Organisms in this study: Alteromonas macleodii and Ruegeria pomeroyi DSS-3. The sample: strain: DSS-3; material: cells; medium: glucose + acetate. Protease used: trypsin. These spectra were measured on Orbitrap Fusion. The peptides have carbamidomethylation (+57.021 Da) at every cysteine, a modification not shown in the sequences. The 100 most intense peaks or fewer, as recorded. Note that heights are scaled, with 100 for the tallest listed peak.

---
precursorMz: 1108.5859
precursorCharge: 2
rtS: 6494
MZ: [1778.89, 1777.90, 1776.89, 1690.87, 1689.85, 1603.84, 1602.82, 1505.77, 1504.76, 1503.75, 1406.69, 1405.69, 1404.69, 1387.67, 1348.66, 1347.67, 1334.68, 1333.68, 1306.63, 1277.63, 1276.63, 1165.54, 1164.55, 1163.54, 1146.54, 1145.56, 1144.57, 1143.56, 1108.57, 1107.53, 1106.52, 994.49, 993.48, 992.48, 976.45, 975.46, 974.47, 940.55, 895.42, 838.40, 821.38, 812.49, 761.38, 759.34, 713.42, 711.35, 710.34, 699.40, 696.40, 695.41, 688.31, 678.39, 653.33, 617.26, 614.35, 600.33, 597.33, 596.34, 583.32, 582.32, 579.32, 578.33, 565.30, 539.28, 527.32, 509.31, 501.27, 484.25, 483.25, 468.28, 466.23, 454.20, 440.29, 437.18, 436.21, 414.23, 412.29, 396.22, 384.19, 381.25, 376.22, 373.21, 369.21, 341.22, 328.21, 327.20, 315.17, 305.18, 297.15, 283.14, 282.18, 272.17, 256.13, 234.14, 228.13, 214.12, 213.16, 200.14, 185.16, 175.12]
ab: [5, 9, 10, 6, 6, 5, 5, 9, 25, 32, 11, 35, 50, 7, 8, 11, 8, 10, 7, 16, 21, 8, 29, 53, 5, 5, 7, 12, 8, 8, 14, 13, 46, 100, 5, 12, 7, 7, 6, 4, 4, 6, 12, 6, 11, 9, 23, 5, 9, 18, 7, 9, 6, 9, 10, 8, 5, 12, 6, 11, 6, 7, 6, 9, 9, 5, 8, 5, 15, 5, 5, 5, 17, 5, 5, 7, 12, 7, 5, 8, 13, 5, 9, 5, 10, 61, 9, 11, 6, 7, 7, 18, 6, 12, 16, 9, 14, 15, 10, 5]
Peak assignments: 234.14 = y(2), 305.18 = y(3), 376.22 = y(4), 539.28 = y(5), 653.33 = y(6), 710.34 = y(7), 838.40 = y(8), 895.42 = y(9), 992.48 = y(10), 1106.52 = y(11), 1163.54 = y(12), 1276.63 = y(13), 1347.67 = y(14), 1404.69 = y(15), 1503.75 = y(16), 1602.82 = y(17), 1689.85 = y(18), 1776.89 = y(19), 213.16 = b(2), 327.20 = b(3), 440.29 = b(4), 527.32 = b(5), 614.35 = b(6), 713.42 = b(7), 812.49 = b(8), 940.55 = b(10), 821.38 = y(8)-NH3, 974.47 = y(10)-H2O, 975.46 = y(10)-NH3, 1387.67 = y(15)-NH3, 509.31 = b(5)-H2O, 596.34 = b(6)-H2O, 695.41 = b(7)-H2O, 185.16 = a(2), 412.29 = a(4), 200.14 = int. NI-CO, 214.12 = int. VN, 228.13 = int. NI, 283.14 = int. PGQ, 297.15 = int. NIS-H2O, 315.17 = int. NIS, 341.22 = int. VGAI, 373.21 = int. SSVV, 414.23 = int. VNIS, 454.20 = int. PGQGN, 617.26 = int. PGQGNY, 328.21 = b(3) isotope, 711.35 = y(7) isotope, 976.45 = y(10)-NH3 isotope, 993.48 = y(10) isotope, 994.49 = y(10) 2nd isotope, 1107.53 = y(11) isotope, 1164.55 = y(12) isotope, 1165.54 = y(12) 2nd isotope, 1277.63 = y(13) isotope, 1348.66 = y(14) isotope, 1405.69 = y(15) isotope, 1406.69 = y(15) 2nd isotope, 1504.76 = y(16) isotope, 1505.77 = y(16) 2nd isotope, 1603.84 = y(17) isotope, 1777.90 = y(19) isotope, 1778.89 = y(19) 2nd isotope
Proposed peptides:
1. IVNISSVVGAIGNPGQGNYAASK (99%)
Cleavages seen: 20 of 22 | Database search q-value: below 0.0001 | From protein: 3-oxoacyl-[acyl-carrier-protein] reductase (fabG, Q5LR56) | Residues: 134-156 | Precursor neutral mass: 2215.157 Da